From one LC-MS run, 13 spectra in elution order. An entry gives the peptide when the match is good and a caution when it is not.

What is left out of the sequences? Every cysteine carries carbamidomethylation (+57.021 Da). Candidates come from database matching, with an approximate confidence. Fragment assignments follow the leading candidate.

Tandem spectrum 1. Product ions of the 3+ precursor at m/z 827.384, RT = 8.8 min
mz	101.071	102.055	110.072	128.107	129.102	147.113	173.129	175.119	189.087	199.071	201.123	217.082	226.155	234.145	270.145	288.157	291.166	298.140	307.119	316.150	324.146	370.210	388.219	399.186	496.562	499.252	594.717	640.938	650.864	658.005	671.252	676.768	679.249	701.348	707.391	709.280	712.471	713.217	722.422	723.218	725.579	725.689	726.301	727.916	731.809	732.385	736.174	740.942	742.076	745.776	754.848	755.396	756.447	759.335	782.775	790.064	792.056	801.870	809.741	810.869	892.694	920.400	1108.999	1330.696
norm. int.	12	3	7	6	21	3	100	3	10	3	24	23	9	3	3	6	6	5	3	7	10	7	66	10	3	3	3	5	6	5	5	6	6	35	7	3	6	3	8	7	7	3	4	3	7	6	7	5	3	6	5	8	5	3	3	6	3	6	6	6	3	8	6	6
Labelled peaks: {"y1+ +K": 147.113, "y2+ +S": 234.145, "y3+ +G": 291.166, "y4+ +P": 388.219, "y7+ +PSE": 701.348, "y15++": 810.869, "b2+ +TV": 201.123, "b3+ +S": 288.157, "y1-H2O+": 129.102, "y4-H2O+": 370.210, "y5-H2O+": 499.252, "y15-H2O++": 801.870, "b3-H2O+": 270.145, "b4-H2O+": 399.186, "a2+": 173.129, "internal TS": 189.087, "internal SE-H2O": 199.071, "internal SE": 217.082, "internal PK": 226.155, "internal VSE-H2O": 298.140, "internal VSE": 316.150, "imm(Q)": 101.071, "imm(E)": 102.055}
Candidate: TVSEVSEQPKETSM[Oxidation]TEPSEPGSK
Probability correct: 90%
Mods: oxidation on M14 | Elemental formula: C101H166N26O44S | Share of listed intensity explained: 63% | Protein: G patch domain-containing protein 8 (GPATCH8, Q9UKJ3) | Observed mass: 2479.130 Da | Residues the ladder does not order: T1-V2, E4-Q8, P9-E16, P17-E19

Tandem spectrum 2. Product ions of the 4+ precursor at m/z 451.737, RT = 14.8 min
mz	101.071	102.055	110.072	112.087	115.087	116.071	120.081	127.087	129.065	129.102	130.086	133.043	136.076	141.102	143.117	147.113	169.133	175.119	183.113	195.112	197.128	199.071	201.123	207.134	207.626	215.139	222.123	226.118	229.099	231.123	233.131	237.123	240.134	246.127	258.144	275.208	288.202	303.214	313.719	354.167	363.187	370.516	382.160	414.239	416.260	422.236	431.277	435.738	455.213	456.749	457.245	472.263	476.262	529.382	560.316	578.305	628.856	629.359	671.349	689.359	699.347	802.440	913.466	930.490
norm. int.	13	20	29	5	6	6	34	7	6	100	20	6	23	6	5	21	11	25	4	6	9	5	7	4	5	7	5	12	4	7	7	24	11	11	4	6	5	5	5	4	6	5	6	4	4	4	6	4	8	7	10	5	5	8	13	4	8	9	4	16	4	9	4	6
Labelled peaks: {"y1+ +R": 175.119, "y2+ +K": 303.214, "y3+ +Q": 431.277, "y4+ +E": 560.316, "y5+ +E": 689.359, "y6+ +I": 802.440, "y7+ +Q": 930.490, "y11+++": 472.263, "y3-NH3+": 414.239, "y3-NH3++": 207.626, "y5-H2O+": 671.349, "y7-NH3+": 913.466, "y7-H2O++": 456.749, "y7-NH3++": 457.245, "y9-NH3++": 578.305, "b2-CH4SO+": 197.128, "b4-CH4SO+": 455.213, "a2+": 233.131, "parent-CH4SO++++": 435.738, "imm(Q)": 101.071, "imm(E)": 102.055, "imm(R-NH3)": 112.087}
Candidate: M[Oxidation]LEELNKQIEEQKR
Probability correct: 99%
Mods: oxidation on M1 | Elemental formula: C75H130N22O27S | Share of listed intensity explained: 29% | Protein: Death-inducer obliterator 1 (DIDO1, Q9BTC0) | Observed mass: 1802.919 Da | Residues the ladder does not order: M1-E3, E4-K7

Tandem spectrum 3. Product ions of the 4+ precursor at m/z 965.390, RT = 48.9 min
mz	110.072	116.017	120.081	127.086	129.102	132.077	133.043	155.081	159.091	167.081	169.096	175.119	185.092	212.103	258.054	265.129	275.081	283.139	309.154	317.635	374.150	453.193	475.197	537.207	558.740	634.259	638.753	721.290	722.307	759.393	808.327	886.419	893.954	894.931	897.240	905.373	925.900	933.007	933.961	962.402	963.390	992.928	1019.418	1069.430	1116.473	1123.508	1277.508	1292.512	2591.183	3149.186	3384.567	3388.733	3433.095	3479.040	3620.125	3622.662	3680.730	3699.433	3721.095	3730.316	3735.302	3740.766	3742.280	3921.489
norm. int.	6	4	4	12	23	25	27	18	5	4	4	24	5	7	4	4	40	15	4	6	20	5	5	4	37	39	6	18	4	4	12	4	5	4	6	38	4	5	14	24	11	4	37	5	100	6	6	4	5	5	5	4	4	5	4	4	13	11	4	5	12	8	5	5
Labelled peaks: {"y1+ +R": 175.119, "y4+ +CSD": 537.207, "y5+ +P": 634.259, "y5++": 317.635, "y6+ +S": 721.290, "y7+ +S": 808.327, "y8+ +P": 905.373, "y8++": 453.193, "y9+ +G": 962.402, "y10+ +G": 1019.418, "y11+ +P": 1116.473, "y11++": 558.740, "y12++ +C": 638.753, "b2+ +NC": 275.081, "b3+ +V": 374.150, "b4+ +T": 475.197, "b2-NH3+": 258.054, "internal PG-CO": 127.086, "internal PG": 155.081, "internal PS-H2O": 167.081, "internal PS": 185.092, "internal PGG": 212.103, "internal PGGP": 309.154, "imm(H)": 110.072, "imm(C(cam))": 133.043, "imm(W)": 159.091}
Candidate: NCVTTTWKPSCCPGHYGSECQACPGGPSSPCSDR via the M+1 peak
Probability correct: 90%
Mods: only the fixed ones | Elemental formula: C154H233N49O56S6 | Share of listed intensity explained: 66% | Protein: Stabilin-1 (STAB1, Q9NY15) | Observed mass: 3857.531 Da (M+1 peak) | Residues the ladder does not order: N1-C2, T5-A22, C31-D33

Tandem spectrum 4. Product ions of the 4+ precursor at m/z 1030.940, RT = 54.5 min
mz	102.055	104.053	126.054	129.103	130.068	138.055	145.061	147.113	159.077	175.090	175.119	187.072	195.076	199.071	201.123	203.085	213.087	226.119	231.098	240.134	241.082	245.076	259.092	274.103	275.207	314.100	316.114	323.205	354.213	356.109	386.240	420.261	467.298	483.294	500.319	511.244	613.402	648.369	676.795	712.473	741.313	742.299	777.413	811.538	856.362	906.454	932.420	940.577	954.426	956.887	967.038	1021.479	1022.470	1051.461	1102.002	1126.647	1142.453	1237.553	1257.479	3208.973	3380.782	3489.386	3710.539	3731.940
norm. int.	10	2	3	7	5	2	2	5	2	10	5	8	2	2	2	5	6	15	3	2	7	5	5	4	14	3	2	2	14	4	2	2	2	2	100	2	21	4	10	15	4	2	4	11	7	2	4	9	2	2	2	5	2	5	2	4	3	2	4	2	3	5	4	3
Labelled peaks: {"y1+ +K": 147.113, "y2+ +K": 275.207, "y4+ +PQ": 500.319, "y5+ +I": 613.402, "y6+ +V": 712.473, "y7+ +V": 811.538, "y8+ +E": 940.577, "y10+ +GE": 1126.647, "b12++": 676.795, "y1-H2O+": 129.103, "y3-NH3+": 386.240, "y4-NH3+": 483.294, "y19-H2O++": 1051.461, "internal SG": 145.061, "internal GE-CO": 159.077, "internal GE": 187.072, "internal PQ": 226.119, "internal EE-CO": 231.098, "internal EE-H2O": 241.082, "internal ED": 245.076, "internal EE": 259.092, "internal SGE": 274.103, "internal GEE": 316.114, "internal PPK": 323.205, "internal PQK": 354.213, "internal PPPK": 420.261, "internal IPQK": 467.298, "internal PPPKEV": 648.369, "imm(E)": 102.055, "imm(M)": 104.053}
Candidate: [Acetyl]-MAPPPKEVEEDSEDEEM[Oxidation]SEDEEDDSSGEEVVIPQKK
Probability correct: 70%
Other contenders: [Acetyl]-M[Oxidation]APPPKEVEEDSEDEEMSEDEEDDSSGEEVVIPQKK (prob. 15%)
Protein: Nucleolin (NCL, P19338) | Observed mass: 4119.731 Da

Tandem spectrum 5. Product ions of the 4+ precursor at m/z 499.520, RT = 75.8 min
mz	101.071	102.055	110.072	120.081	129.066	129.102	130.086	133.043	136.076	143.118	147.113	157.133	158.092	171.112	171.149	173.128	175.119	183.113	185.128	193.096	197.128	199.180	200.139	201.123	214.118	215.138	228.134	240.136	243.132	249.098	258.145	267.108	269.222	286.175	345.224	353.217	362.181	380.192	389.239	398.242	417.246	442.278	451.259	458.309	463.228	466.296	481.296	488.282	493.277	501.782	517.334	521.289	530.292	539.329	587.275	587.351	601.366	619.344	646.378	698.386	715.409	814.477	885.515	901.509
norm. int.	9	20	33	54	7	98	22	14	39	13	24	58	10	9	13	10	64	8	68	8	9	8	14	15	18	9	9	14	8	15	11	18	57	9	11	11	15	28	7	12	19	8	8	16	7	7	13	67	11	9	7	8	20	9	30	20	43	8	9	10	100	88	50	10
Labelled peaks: {"y1+ +R": 175.119, "y3+ +GL": 345.224, "y4+ +L": 458.309, "y5+ +E": 587.351, "y8+ +GEK": 901.509, "y8++": 451.259, "y9++ +T": 501.782, "y10++ +G": 530.292, "b2+ +EH": 267.108, "b3+ +L": 380.192, "b4+ +L": 493.277, "y1-NH3+": 158.092, "y10-H2O++": 521.289, "b2-H2O+": 249.098, "b3-H2O+": 362.181, "a1+": 102.055, "imm(Q)": 101.071, "imm(H)": 110.072}
Candidate: EHLLQSN[Deamidated]IGTGEKELGLR
Probability correct: 50%
Other contenders: EHLLQ[Deamidated]SNIGTGEKELGLR (prob. 35%); EHLLQSNIGTGEKELGLR via the M+1 peak (prob. 10%)
Protein: E3 ubiquitin-protein ligase BRE1A (RNF20, Q5VTR2) | Observed mass: 1994.051 Da

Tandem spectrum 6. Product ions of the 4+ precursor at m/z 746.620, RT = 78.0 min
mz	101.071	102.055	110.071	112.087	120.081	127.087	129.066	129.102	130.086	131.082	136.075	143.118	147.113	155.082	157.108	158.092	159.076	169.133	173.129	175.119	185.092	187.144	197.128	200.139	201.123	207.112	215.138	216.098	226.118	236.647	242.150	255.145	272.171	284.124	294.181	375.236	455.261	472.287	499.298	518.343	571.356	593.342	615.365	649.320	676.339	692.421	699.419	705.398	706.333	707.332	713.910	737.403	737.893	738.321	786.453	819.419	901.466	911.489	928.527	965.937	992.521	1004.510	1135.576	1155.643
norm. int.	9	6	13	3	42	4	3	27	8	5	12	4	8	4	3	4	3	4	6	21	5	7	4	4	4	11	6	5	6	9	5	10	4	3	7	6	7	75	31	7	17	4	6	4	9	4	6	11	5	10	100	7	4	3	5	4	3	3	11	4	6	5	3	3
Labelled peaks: {"y1+ +R": 175.119, "y3+ +SI": 375.236, "y4+ +P": 472.287, "y4++": 236.647, "y5+ +V": 571.356, "y6+ +Q": 699.419, "y7+ +S": 786.453, "y8+ +D": 901.466, "b2+ +LT": 215.138, "b5+ +LQH": 593.342, "b6+ +V": 692.421, "b10+": 1135.576, "y1-H2O+": 157.108, "y1-NH3+": 158.092, "y4-NH3+": 455.261, "b2-H2O+": 197.128, "a2+": 187.144, "imm(Q)": 101.071, "imm(E)": 102.055, "imm(H)": 110.071, "imm(R-NH3)": 112.087}
Candidate: LTLQHVNSNQCLDKATEEDSQVPSIR via the M+1 peak
Probability correct: 90%
Mods: only the fixed ones | Elemental formula: C123H204N38O46S | Share of listed intensity explained: 34% | Protein: Polypeptide N-acetylgalactosaminyltransferase 1 (GALNT1, Q10472) | Observed mass: 2982.451 Da (M+1 peak) | Residues the ladder does not order: L1-T2, L3-H5, N7-Q10, C11-E18, S24-I25

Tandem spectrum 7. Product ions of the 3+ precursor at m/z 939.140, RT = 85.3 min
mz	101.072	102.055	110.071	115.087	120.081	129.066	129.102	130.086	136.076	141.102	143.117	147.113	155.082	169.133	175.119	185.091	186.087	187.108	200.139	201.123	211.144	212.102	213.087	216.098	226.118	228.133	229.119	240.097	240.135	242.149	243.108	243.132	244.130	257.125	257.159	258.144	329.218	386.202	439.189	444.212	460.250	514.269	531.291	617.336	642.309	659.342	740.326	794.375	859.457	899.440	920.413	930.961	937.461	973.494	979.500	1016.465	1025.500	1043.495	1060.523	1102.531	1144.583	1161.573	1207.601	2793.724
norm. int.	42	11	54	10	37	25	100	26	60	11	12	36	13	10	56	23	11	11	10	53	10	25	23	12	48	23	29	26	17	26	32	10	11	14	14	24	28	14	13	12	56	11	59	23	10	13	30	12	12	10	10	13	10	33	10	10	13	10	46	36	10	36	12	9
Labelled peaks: {"y1+ +K": 147.113, "y4+ +GQQ": 460.250, "y5+ +A": 531.291, "y6+ +Q": 659.342, "y8+ +SL": 859.457, "y10+ +GG": 973.494, "y11+ +S": 1060.523, "y12+ +T": 1161.573, "b2+ +VS": 187.108, "b3+ +G": 244.130, "y1-H2O+": 129.102, "y1-NH3+": 130.086, "y2-H2O+": 257.159, "y2-NH3+": 258.144, "y3-NH3+": 386.202, "y5-NH3+": 514.269, "y6-NH3+": 642.309, "y9-NH3+": 899.440, "y11-NH3+": 1043.495, "b3-H2O+": 226.118, "b11-NH3+": 1025.500, "internal QAG": 257.125, "imm(Q)": 101.072}
Candidate: VSGLQGSDALNIQQNQTSGGSLQAGQQK via the M+1 peak
Probability correct: 85%
Other contenders: other (prob. 15%)
Mods: none | Elemental formula: C114H192N38O45 | Share of listed intensity explained: 43% | Protein: Transcription factor Sp1 (SP1, P08047) | Observed mass: 2814.398 Da (M+1 peak) | Residues the ladder does not order: V1-S2, L4-Q16, S21-L22, G25-Q27

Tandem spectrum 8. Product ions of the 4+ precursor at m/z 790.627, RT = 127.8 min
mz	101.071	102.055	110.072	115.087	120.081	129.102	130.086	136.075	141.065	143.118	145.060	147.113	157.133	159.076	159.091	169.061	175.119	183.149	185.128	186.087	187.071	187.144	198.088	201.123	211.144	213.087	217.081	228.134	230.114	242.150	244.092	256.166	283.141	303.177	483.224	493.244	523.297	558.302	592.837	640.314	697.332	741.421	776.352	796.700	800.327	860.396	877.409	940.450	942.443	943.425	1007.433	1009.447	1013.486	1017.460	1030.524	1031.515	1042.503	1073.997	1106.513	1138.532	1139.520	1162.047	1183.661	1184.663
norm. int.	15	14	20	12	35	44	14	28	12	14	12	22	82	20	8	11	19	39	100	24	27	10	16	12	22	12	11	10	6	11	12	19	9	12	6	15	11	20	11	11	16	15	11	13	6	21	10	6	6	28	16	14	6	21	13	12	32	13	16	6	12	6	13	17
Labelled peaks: {"y1+ +K": 147.113, "y4+ +CSV": 493.244, "y5+ +F": 640.314, "y6+ +G": 697.332, "y7+ +Y": 860.396, "y8+ +M[Oxidation]": 1007.433, "y9+ +V": 1106.513, "y17++": 1017.460, "y18++ +L": 1073.997, "y19++ +E": 1138.532, "b2+ +LA": 185.128, "b3+ +A": 256.166, "b11+": 1013.486, "y1-H2O+": 129.102, "y1-NH3+": 130.086, "y9-CH4SO+": 1042.503, "a2+": 157.133, "internal AS-H2O": 141.065, "internal SG": 145.060, "internal AS": 159.076, "internal GE-H2O": 169.061, "internal GE": 187.071, "internal LS": 201.123, "internal GGL": 228.134, "internal AAS": 230.114, "internal LQ": 242.150, "internal EN": 244.092, "imm(Q)": 101.071, "imm(E)": 102.055, "imm(H)": 110.072, "imm(F)": 120.081, "imm(Y)": 136.075}
Candidate: LAASGEGGLQELSGHFENQKVM[Oxidation]YGFCSVK
Probability correct: 90%
Mods: oxidation on M22 | Elemental formula: C137H211N37O45S2 | Share of listed intensity explained: 62% | Protein: Drebrin (DBN1, Q16643) | Observed mass: 3158.479 Da | Residues the ladder does not order: L1-A2, S4-Q10, S13-K20, C26-V28

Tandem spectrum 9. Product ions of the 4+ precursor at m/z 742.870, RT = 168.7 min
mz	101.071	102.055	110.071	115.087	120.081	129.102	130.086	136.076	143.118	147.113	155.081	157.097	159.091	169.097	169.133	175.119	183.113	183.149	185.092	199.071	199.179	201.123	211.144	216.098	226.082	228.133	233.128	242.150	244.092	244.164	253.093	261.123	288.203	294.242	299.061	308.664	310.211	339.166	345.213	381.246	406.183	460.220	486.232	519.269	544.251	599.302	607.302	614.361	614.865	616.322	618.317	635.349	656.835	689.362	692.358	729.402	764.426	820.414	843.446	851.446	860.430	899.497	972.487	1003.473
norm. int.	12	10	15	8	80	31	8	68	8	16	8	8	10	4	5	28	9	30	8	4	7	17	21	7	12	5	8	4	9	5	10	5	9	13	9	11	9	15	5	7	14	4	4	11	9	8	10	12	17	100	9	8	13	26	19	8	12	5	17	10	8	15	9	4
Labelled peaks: {"y1+ +R": 175.119, "y3+ +AC": 406.183, "y4+ +L": 519.269, "y5+ +P": 616.322, "y5++": 308.664, "y6+ +L": 729.402, "y7+ +N": 843.446, "y8+ +E": 972.487, "b2+ +DH": 253.093, "b4+ +KY": 544.251, "b8+": 1003.473, "b10++ +PL": 607.302, "b11++ +V": 656.835, "b12++ +A": 692.358, "y5-NH3+": 599.302, "internal AP": 169.097, "internal PL-CO": 183.149, "internal PL": 211.144, "internal TN": 216.098, "internal NE-H2O": 226.082, "internal NL": 228.133, "internal YP-CO": 233.128, "internal NE": 244.092, "internal YP": 261.123, "internal PLV": 310.211, "internal APLV": 381.246, "internal PYQA": 460.220, "imm(Q)": 101.071, "imm(E)": 102.055, "imm(H)": 110.071, "imm(F)": 120.081, "imm(Y)": 136.076}
Candidate: DHKYPYQAPLVAFYSTNENLPLACR via the M+1 peak
Probability correct: 90%
Mods: only the fixed ones | Elemental formula: C135H199N35O39S | Share of listed intensity explained: 63% | Protein: Putative ATP-dependent RNA helicase DHX57 (DHX57, Q6P158) | Observed mass: 2967.451 Da (M+1 peak) | Residues the ladder does not order: D1-H2, K3-Y4, P5-A8, P9-L10, F13-N17, A23-C24

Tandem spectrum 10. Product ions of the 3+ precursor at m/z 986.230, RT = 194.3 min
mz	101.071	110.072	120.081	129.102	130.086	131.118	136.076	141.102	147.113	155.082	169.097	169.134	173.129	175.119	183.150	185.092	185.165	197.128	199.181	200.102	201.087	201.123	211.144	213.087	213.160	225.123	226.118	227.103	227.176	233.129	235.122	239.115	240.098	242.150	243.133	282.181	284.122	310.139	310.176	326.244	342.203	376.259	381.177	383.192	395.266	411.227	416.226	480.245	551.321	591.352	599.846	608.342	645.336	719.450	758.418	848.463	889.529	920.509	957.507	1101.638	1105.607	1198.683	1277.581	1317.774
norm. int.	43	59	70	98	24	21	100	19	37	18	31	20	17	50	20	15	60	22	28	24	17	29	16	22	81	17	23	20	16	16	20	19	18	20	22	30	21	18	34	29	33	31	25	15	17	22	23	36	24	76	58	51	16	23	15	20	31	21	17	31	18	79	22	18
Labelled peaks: {"y1+ +K": 147.113, "y2+ +Y": 310.176, "y5+ +PAI": 591.352, "y6+ +K": 719.450, "y10+": 1101.638, "y10++": 551.321, "y11+ +P": 1198.683, "y11++": 599.846, "b2+ +VL": 213.160, "b3+ +L": 326.244, "y1-H2O+": 129.102, "y1-NH3+": 130.086, "b8-H2O+": 889.529, "a2+": 185.165, "internal PA-CO": 141.102, "internal PA": 169.097, "internal SL-CO": 173.129, "internal LP-CO": 183.150, "internal PD-CO": 185.092, "internal LL-CO": 199.181, "internal AQ": 200.102, "internal EA": 201.087, "internal SL": 201.123, "internal LP": 211.144, "internal PD": 213.087, "internal QP": 226.118, "internal PE": 227.103, "internal LL": 227.176, "internal PAI": 282.181, "internal PDA": 284.122, "internal PPD": 310.139, "internal PPDA": 381.177, "internal PDAV": 383.192, "internal PEAL": 411.227, "internal PPDAV": 480.245, "internal PPDAVK": 608.342, "internal PHPEAL": 645.336, "imm(Q)": 101.071, "imm(H)": 110.072, "imm(F)": 120.081, "imm(Y)": 136.076}
Candidate: VLLFSLPHPEALLAQQPPDAVKPAIYK via the M+1 peak
Probability correct: 90%
Mods: none | Elemental formula: C141H223N33O36 | Share of listed intensity explained: 75% | Protein: General transcription factor 3C polypeptide 2 (GTF3C2, Q8WUA4) | Observed mass: 2955.668 Da (M+1 peak) | Residues the ladder does not order: V1-L2, F4-Q16, P18-V21, P23-I25

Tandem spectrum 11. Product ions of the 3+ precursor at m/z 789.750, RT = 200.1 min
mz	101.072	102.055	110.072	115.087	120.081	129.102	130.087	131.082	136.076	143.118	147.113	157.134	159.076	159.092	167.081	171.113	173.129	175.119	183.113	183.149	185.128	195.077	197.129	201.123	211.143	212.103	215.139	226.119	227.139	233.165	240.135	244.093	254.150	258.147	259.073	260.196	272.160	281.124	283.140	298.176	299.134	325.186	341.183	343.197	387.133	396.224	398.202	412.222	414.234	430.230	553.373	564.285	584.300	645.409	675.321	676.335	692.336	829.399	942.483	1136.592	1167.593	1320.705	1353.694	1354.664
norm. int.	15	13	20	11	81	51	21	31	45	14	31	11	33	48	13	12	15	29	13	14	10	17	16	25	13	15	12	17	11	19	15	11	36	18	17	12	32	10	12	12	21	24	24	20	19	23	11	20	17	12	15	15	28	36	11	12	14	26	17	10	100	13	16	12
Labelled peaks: {"y1+ +K": 147.113, "y2+ +L": 260.196, "y5+ +GCS": 564.285, "y6+ +Q": 692.336, "y7+ +H": 829.399, "y8+ +L": 942.483, "y10+ +PQ": 1167.593, "y10++": 584.300, "b2+ +SA": 159.076, "b3+ +L": 272.160, "b5+ +SA": 430.230, "y1-H2O+": 129.102, "y1-NH3+": 130.087, "b3-H2O+": 254.150, "b4-H2O+": 341.183, "b5-H2O+": 412.222, "a2+": 131.082, "internal AV-CO": 143.118, "internal AL-CO": 157.134, "internal AV": 171.113, "internal LS-CO": 173.129, "internal LS-H2O": 183.113, "internal AL": 185.128, "internal LS": 201.123, "internal PQ": 226.119, "internal SAV-H2O": 240.135, "internal SAV": 258.147, "internal ALSA": 343.197, "imm(Q)": 101.072, "imm(H)": 110.072, "imm(W)": 159.092}
Candidate: SALSAVASLAAAWPQLHQGCSLK via the M+1 peak
Probability correct: 90%
Mods: only the fixed ones | Elemental formula: C104H168N30O31S | Share of listed intensity explained: 55% | Protein: Bromodomain adjacent to zinc finger domain protein 1A (BAZ1A, Q9NRL2) | Observed mass: 2366.228 Da (M+1 peak) | Residues the ladder does not order: S1-A2, S4-A5, V6-W13, P14-Q15, G19-S21

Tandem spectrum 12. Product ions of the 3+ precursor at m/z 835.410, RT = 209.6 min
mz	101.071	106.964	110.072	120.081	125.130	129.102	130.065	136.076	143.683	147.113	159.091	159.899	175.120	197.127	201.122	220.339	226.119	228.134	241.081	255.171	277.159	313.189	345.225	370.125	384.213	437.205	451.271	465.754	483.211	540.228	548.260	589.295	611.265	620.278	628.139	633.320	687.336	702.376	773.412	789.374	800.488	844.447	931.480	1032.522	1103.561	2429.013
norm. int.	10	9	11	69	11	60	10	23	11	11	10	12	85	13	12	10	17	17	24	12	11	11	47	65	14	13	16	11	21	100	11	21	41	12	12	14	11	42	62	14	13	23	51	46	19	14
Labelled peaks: {"y1+ +R": 175.120, "y3+ +AV": 345.225, "y5+ +ED": 589.295, "y6+ +I": 702.376, "y7+ +A": 773.412, "y8+ +A": 844.447, "y9+ +S": 931.480, "y10+ +T": 1032.522, "y11+ +A": 1103.561, "b2-H2O+": 241.081, "b3-H2O+": 370.125, "b4-H2O+": 483.211, "b5-H2O+": 540.228, "b6-H2O+": 611.265, "internal GAV": 228.134}
Candidate: Q[Deamidated]EELGAVVDKEMAATSAAIEDAVR
Probability correct: 90%
Mods: deamidation on Q1 | Elemental formula: C104H174N28O41S | Share of listed intensity explained: 58% | Protein: Huntingtin-interacting protein 1-related protein (HIP1R, O75146) | Observed mass: 2503.208 Da | Residues the ladder does not order: Q1-A13, E20-D21, A22-V23

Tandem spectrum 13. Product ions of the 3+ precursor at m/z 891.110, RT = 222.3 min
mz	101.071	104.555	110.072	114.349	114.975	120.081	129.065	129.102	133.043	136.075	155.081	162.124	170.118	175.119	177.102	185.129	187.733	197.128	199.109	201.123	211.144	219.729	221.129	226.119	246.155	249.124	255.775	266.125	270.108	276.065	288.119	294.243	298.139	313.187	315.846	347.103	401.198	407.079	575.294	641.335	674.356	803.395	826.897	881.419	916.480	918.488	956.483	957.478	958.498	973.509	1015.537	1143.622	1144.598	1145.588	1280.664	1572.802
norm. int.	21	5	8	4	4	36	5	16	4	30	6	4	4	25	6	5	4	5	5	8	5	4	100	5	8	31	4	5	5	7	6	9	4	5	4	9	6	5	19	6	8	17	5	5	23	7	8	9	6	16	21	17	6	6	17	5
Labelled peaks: {"y1+ +R": 175.119, "y2+ +A": 246.155, "y6+": 575.294, "y7+ +V": 674.356, "y8+ +E": 803.395, "y9+ +L": 916.480, "y10+ +V": 1015.537, "y11+ +Q": 1143.622, "y12+ +H": 1280.664, "y17++": 918.488, "b2+ +TF": 249.124, "y18-H2O++": 973.509, "a2+": 221.129, "internal AL": 185.129, "internal HQ": 266.125, "internal DC": 276.065, "internal IQA": 313.187, "internal ADC": 347.103, "imm(Q)": 101.071, "imm(H)": 110.072, "imm(F)": 120.081, "imm(C(cam))": 133.043}
Candidate: TFADCIQALLEQ[Deamidated]HQVLEVGGNTAR
Probability correct: 45%
Other contenders: TFADCIQALLEQHQ[Deamidated]VLEVGGNTAR (prob. 25%); TFADCIQ[Deamidated]ALLEQHQVLEVGGNTAR (prob. 15%); other (prob. 15%)
Protein: General transcription factor 3C polypeptide 1 (GTF3C1, Q12789) | Observed mass: 2670.308 Da

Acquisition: The sample material stems from Homo sapiens. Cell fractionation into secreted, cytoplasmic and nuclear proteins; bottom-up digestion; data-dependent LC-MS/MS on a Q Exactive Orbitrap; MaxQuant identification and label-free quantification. Experimental condition: strain: primary human umbilical vein endothelial cells (HUVEC); material: cells; extract: nuclear protein fraction; treatment: untreated control; method: Q Exactive, data-dependent label-free. Enzymatic digestion was performed using trypsin. MS/MS fragmentation: HCD.